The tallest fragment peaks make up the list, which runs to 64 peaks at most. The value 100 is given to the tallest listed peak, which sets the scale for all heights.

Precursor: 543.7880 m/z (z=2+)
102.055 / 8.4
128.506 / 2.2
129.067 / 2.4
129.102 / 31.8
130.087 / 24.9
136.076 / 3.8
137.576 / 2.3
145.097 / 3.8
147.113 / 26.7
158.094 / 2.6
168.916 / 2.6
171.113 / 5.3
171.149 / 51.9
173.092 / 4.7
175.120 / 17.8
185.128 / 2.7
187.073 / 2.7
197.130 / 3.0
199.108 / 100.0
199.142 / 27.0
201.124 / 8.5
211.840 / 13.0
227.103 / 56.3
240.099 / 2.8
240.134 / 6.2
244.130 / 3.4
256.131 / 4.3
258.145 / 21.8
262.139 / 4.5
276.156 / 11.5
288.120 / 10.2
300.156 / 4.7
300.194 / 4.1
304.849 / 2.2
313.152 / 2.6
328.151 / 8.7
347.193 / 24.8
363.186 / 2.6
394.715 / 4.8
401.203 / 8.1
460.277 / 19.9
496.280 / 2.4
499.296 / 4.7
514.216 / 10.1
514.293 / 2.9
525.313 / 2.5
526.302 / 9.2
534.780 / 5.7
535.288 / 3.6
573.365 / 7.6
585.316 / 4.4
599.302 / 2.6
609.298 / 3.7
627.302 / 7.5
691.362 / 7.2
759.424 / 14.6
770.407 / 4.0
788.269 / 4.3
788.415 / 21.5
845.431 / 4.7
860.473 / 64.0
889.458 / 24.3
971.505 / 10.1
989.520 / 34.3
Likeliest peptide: TPEQIELEK
Estimated confidence: fairly high, 95%
Molecular formula: C47H79N11O18 | Monoisotopic mass: 1085.5605 Da | Precursor mass error: +0.9 ppm | Intensity explained: 33% | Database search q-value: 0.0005 | From protein: DUF4355 domain-containing protein (J5227_02690, A0A8I1WDL3) | Taxon: Bacillus subtilis | Measured neutral mass: 1085.561 Da | Order not shown by the fragments: T1-P2, Q4-L7
Fragment annotation: imm. E at 102.055 | y1-18 at 129.102 | y1-17 at 130.087 | y1 at 147.113 | a2 at 171.113 | b2 at 199.108 | y2-18 at 258.145 | y2 at 276.156 | a3 at 300.156 | b3 at 328.151 | parent-18(2+) at 534.780 | y6 at 759.424

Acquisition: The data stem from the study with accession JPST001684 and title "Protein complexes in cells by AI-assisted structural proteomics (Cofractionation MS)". Sample origin: Bacillus subtilis subsp. subtilis str. 168. Cleaved with trypsin. The data come from Q Exactive.